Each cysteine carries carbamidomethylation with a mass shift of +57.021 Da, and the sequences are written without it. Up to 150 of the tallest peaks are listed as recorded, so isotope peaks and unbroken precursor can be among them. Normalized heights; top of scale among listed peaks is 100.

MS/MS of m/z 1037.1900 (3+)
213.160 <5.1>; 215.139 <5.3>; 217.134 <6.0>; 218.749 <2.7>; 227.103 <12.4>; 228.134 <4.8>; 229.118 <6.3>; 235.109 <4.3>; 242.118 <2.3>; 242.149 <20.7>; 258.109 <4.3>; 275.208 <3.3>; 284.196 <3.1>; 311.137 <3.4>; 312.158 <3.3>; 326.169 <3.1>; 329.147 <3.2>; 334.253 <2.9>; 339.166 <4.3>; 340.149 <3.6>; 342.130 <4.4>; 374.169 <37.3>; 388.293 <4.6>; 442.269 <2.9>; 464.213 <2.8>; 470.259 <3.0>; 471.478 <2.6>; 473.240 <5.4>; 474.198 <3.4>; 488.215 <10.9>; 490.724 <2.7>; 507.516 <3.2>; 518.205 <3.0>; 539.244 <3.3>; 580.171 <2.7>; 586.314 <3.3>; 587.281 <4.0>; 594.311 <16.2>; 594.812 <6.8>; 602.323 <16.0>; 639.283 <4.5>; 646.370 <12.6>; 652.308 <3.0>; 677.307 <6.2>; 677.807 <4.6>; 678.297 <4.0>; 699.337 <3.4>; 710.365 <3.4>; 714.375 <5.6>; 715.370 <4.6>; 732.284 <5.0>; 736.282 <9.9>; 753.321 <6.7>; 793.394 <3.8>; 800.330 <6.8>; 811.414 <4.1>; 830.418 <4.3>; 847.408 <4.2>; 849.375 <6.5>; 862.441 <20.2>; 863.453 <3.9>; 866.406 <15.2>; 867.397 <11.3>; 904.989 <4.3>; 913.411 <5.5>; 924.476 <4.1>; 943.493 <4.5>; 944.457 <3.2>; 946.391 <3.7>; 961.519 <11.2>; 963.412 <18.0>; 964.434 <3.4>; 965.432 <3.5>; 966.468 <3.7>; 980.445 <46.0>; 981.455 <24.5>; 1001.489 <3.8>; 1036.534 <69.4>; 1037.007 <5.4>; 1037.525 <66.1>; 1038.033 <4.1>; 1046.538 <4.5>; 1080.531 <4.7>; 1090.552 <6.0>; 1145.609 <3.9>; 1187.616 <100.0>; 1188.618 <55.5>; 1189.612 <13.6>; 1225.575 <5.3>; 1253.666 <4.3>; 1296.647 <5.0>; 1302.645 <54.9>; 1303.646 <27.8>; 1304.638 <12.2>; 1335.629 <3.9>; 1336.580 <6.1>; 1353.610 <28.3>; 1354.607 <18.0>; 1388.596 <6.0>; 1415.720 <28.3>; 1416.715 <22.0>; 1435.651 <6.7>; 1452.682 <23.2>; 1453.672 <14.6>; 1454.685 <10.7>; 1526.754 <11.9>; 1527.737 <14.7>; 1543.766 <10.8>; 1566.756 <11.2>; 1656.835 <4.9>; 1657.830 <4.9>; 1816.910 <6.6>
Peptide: PGSSYFNLNPFEVLQIDPEVTDEEIKK with an M+1 precursor, probability 0.90
PTMs: none
Theoretical neutral mass: 3107.5339 Da
Intensity explained: 62%
Protein match: DnaJ homolog subfamily C member 8 (DNAJC8, O75937)
Taxon: Homo sapiens
Explained peaks: 1187.62 [y(10)+] | 1188.62 [y(10)+ M+1] | 1302.65 [y(11)+] | 980.45 [b(9)+] | 374.17 [int. PFE] | 1415.72 [y(12)+] | 1353.61 [b(12)+] | 1303.65 [y(11)+ M+1] | 981.46 [b(9)+ M+1] | 1452.68 [b(13)+] | 1416.72 [y(12)+ M+1] | 242.15 [int. LQ] | 862.44 [y(7)+] | 963.41 [b(9)-NH3+] | 1354.61 [b(12)+ M+1] | 594.31 [y(10)++] | 866.41 [b(8)+] | 1189.61 [y(10)+ M+2] | 646.37 [y(5)+] | 227.10 [int. PE] | 1304.64 [y(11)+ M+2] | 1526.75 [y(13)-NH3+] | 961.52 [y(8)+] | 488.22 [int. NPFE] | 1543.77 [y(13)+] | 736.28 [b(7)-NH3+] | 594.81 [y(10)++ M+1] | 1435.65 [b(13)-NH3+] | 753.32 [b(7)+] | 849.38 [b(8)-NH3+] | 229.12 [int. EV] | 1336.58 [b(12)-NH3+] | 1090.55 [y(9)+] | 473.24 [int. PFEV] | 213.16 [int. VL] | 228.13 [int. NL] | 388.29 [y(3)+] | 639.28 [b(6)+] | 342.13 [int. DPE] | 474.20 [b(5)-H2O+] | 311.14 [b(4)-H2O+] | 275.21 [y(2)+] | 329.15 [b(4)+] | 326.17 [int. IDP] | 470.26 [int. EVLQ]

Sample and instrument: The origin of the sample is Homo sapiens. Protein digestion was performed with trypsin. Ion dissociation was performed by HCD.